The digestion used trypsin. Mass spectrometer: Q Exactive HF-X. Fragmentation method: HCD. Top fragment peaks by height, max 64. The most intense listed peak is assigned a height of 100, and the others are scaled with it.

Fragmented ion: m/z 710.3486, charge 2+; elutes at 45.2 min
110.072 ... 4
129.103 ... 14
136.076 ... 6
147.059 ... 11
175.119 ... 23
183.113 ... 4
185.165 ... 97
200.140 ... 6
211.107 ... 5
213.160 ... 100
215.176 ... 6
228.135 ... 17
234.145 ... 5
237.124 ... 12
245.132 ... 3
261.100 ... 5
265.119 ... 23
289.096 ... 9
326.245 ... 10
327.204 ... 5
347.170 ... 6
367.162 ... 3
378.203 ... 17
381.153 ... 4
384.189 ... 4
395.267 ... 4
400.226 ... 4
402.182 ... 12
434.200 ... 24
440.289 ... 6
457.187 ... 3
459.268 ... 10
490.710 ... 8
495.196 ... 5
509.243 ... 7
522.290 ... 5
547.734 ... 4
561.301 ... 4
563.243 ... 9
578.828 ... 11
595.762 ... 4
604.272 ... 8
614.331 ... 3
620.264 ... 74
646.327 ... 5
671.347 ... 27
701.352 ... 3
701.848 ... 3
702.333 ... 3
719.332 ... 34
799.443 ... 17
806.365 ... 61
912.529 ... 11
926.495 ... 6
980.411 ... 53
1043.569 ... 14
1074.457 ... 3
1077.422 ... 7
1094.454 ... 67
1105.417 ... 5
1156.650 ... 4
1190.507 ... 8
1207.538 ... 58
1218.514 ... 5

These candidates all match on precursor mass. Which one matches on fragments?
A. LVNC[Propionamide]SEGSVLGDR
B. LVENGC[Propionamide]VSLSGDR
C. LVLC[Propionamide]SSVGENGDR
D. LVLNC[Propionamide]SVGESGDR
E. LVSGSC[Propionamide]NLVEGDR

(D)
Ion matches (b and y): 6 for A, 6 for B, 8 for C, 17 for D and 5 for E.

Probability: 0.90
Ion assignments: 175.12 y1, 185.17 a2, 200.14 int(LN-28), 213.16 b2, 228.14 int(LN), 261.10 int(NC[Propionamide]-28), 289.10 int(NC[Propionamide]), 326.25 b3, 327.20 int(VLN), 347.17 y3, 402.18 int(LNC[Propionamide]), 434.20 y4, 440.29 b4, 490.71 y9^2+, 547.73 y10^2+, 563.24 y5, 595.76 y11-17^2+, 604.27 y11^2+, 614.33 b5, 620.26 y6, 719.33 y7, 806.37 y8, 980.41 y9, 1077.42 y10-17, 1094.45 y10, 1190.51 y11-17, 1207.54 y11